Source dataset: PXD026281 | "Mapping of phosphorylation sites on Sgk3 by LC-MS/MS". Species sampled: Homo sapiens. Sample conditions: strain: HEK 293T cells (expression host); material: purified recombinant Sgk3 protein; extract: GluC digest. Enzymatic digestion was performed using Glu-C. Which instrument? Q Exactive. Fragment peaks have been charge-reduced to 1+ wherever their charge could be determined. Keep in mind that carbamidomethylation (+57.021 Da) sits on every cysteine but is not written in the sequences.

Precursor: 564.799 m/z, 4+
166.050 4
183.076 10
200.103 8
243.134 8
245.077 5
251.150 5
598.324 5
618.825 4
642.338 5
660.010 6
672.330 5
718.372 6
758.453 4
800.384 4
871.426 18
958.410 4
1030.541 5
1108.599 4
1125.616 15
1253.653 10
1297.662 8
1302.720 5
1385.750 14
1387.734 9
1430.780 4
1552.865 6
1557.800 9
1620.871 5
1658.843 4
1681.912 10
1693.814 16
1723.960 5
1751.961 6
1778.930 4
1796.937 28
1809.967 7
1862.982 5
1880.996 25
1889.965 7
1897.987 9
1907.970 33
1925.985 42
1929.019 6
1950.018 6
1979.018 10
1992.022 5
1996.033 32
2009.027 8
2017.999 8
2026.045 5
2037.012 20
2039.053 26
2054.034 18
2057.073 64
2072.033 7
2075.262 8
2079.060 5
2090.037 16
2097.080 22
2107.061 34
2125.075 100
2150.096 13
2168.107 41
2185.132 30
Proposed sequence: AQERLTGDAFRKKHLEDEL
ID confidence: firm
Modifications: none
Matched intensity: 56%
Cleavages seen: 9 of 18
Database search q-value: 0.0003
Protein: Thioredoxin domain-containing protein 12 (TXNDC12, O95881)
Residues: 154-172
Organism: Homo sapiens
Interpreted peaks: [(183.076, "b2-NH3"), (200.103, "b2"), (243.134, "y2-H2O"), (245.077, "internal-ED"), (251.150, "internal-HL"), (598.324, "b5"), (871.426, "b8"), (1385.750, "y11"), (1557.800, "y13"), (1620.871, "b14-H2O"), (1658.843, "y14"), (1723.960, "a15"), (1751.961, "b15"), (1862.982, "b16-H2O"), (1880.996, "b16"), (1979.018, "b17-NH3"), (1996.033, "b17"), (2039.053, "y17-H2O"), (2057.073, "y17"), (2097.080, "a18"), (2107.061, "b18-H2O"), (2125.075, "b18"), (2168.107, "y18-NH3"), (2185.132, "y18")]